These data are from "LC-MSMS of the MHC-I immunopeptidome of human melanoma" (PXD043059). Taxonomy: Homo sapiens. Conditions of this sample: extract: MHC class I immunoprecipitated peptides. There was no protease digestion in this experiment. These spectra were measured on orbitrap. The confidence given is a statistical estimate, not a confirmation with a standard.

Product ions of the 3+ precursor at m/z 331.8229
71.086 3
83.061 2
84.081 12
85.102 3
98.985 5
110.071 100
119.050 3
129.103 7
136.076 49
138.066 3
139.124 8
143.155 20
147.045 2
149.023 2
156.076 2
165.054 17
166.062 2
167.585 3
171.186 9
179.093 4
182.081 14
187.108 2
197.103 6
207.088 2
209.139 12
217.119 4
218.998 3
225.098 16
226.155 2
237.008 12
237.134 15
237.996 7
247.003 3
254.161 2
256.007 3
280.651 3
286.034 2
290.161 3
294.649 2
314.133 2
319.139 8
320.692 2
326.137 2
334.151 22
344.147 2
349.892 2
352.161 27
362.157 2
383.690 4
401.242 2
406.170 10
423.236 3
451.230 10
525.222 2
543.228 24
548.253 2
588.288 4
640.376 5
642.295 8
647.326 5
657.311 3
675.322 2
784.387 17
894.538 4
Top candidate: HVDVHSHY [0.99]
Calculated monoisotopic mass: 992.4464 Da | Mass error: +0.4 ppm | Bond coverage: 6 of 7 | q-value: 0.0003 | Species: Homo sapiens | Observed mass: 992.447 Da
Annotation:
110.071,immonium H
136.076,immonium Y
352.161,b3
543.228,y4
334.151,b3-H2O
225.098,internal HS
237.134,b2
182.081,y1
209.139,a2
451.230,b4
406.170,y3
642.295,y5
319.139,y2
197.103,internal HS-CO
647.326,a6
588.288,b5
423.236,a4
657.311,b6-H2O
675.322,b6
525.222,y4-H2O
294.649,b5^2+
362.157,internal HSH
207.088,internal HS-H2O
344.147,internal HSH-H2O